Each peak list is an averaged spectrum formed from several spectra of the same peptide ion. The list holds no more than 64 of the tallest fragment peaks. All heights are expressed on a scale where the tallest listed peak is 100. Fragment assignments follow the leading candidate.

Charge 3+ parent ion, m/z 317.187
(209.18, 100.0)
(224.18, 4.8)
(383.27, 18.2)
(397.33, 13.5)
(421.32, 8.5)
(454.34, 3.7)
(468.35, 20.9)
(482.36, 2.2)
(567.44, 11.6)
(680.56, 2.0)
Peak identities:
397.33	y3
468.35	y4
567.44	y5
680.56	y6
383.27	b4
482.36	b5
454.34	a5
Best match: PGDLVAHIK, probability 99%
Mods: none
Formula: C43H72N12O12
Bonds covered: 4 of 8

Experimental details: Organism of origin: Zea mays. Fragmentation = HCD. Fragment tolerance: 0.5 m/z.